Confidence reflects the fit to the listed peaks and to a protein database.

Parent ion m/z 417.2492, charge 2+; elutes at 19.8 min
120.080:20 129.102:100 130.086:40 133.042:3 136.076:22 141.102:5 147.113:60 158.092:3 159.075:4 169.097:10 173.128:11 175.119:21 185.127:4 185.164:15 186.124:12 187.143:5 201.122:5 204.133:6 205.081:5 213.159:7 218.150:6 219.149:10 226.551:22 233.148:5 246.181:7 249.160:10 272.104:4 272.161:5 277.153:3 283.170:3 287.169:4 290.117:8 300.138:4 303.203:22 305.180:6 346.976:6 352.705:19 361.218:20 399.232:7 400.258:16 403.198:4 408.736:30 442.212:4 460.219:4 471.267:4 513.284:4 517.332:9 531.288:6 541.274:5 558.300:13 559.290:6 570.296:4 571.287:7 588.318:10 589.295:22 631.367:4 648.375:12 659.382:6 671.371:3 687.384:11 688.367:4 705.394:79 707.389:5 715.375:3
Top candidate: KGMTIGVK
Match confidence: 0.99
Close rivals: none found
Modifications: none | Precursor mass error: -0.3 ppm | Matched intensity: 56% | Backbone bonds with an ion: 6 of 7 | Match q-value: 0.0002 | Protein: Large ribosomal subunit protein uL5 (rplE, A0ABX5QRQ0) | Position in protein: 85-92
Identified fragments: 129.102 = y1-H2O, 130.086 = y1-NH3, 147.113 = y1, 169.097 = b2-NH3, 186.124 = b2, 246.181 = y2, 272.104 = int(GMT-H2O), 272.161 = int(TIG), 290.117 = int(GMT), 300.138 = b3-NH3, 303.203 = y3, 403.198 = int(GMTI), 408.736 = p-NH3++, 513.284 = b5-H2O, 517.332 = y5, 531.288 = b5, 571.287 = b6-NH3, 588.318 = b6, 648.375 = y6, 687.384 = b7, 688.367 = y7-NH3, 705.394 = y7

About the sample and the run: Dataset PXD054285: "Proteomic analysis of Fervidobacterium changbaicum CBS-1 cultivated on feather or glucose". The sample analysed here came from Fervidobacterium changbaicum. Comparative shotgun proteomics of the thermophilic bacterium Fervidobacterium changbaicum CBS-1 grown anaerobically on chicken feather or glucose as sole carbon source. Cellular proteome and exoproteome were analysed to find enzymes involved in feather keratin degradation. Bead-beating protein extraction, short SDS-PAGE migration, single band excision, cysteine alkylation, trypsin digestion; Exploris 480 data-dependent acquisition, label-free spectral counting. Sample details: strain: CBS-1; genome: CP026721. The digestion used trypsin. Mass spectrometer used: Orbitrap Exploris 480.